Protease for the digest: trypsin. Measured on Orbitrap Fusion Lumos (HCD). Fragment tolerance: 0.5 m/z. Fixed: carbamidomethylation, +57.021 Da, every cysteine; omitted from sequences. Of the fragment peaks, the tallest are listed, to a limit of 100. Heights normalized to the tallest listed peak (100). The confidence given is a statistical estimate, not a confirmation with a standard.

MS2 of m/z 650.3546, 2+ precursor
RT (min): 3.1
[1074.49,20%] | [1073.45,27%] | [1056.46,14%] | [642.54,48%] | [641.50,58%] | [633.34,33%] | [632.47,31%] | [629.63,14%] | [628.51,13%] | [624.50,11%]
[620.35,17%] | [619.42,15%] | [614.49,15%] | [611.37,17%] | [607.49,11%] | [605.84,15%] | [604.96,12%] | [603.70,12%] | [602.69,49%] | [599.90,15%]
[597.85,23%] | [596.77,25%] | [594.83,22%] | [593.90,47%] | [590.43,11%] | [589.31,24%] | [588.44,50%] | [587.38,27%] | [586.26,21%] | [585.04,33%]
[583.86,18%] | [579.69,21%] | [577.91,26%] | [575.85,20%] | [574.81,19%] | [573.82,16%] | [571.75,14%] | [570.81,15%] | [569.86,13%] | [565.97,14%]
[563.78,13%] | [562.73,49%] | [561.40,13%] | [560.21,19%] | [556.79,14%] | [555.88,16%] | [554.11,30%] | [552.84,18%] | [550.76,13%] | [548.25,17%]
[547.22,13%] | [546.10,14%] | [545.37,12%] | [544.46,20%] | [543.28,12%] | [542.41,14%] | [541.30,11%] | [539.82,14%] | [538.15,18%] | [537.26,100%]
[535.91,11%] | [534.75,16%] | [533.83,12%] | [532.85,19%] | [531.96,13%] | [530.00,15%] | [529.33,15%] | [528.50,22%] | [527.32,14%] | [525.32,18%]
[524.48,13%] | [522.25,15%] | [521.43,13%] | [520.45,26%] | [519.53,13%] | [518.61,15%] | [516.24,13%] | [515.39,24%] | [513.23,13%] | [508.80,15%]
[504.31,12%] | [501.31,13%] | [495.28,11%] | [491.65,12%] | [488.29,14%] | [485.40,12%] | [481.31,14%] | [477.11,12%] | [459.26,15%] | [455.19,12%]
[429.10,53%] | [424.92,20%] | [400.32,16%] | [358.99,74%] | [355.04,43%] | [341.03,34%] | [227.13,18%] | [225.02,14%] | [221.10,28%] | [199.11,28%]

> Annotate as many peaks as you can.
199.11	a2
227.13	b2
341.03	b3
400.32	y3 or a4
515.39	y4
537.26	y9++
593.90	y10++
641.50	prec-H2O++
1056.46	b9
1073.45	y9
1074.49	y9 iso1

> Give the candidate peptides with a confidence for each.
IINSNKDDRPK
Est. probability: 0.95
Alternatives: none

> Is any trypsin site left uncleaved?
Missed cleavage count: 1; located after K6.

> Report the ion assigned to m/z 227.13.
Peak m/z 227.13 -> b2: the first 2 residues (II), charge 1+.

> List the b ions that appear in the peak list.
b2, b3 and b9.